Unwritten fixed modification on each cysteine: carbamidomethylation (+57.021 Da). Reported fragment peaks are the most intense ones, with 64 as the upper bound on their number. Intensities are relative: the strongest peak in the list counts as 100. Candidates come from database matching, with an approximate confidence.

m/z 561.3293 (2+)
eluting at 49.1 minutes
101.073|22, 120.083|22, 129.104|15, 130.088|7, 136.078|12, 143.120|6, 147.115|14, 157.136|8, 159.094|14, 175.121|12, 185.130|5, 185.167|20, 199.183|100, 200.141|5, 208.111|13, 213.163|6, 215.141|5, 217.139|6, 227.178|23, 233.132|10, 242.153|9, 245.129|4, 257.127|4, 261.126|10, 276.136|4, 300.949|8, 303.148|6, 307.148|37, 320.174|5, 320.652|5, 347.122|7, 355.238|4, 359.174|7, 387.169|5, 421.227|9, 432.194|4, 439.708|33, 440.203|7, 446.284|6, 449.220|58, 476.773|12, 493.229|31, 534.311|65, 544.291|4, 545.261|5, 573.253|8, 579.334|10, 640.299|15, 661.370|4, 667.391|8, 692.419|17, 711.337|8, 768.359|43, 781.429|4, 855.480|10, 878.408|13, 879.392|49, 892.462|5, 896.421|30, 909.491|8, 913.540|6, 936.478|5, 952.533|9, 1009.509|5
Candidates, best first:
#1 IVQNPFLYK (prob. 0.85)
Formula: C55H84N12O13
Calculated mass: 1120.6281 Da
Precursor mass error: +14.2 ppm
Backbone bonds with an ion: 4 of 8
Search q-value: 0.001
Source protein: Cobalamin adenosyltransferase (RAK27_04085, A0AAW9JVZ9)
Location: 75-83
Neutral mass: 1120.644 Da
Explained peaks:
mz,ion
534.311,b5-H2O
101.073,immonium Q
120.083,immonium F
185.167,a2
129.104,y1-H2O
147.115,y1
136.078,immonium Y
909.491,y7
667.391,y5
130.088,y1-NH3
213.163,b2
892.462,y7-NH3
781.429,y6

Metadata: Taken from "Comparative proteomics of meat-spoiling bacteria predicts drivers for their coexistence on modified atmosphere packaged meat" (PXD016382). Experimental condition: material: bacterial cells; medium: meat simulation medium; time: exponential growth phase. Protein digestion was performed with trypsin. How were the spectra acquired? On Q Exactive HF-X, using HCD.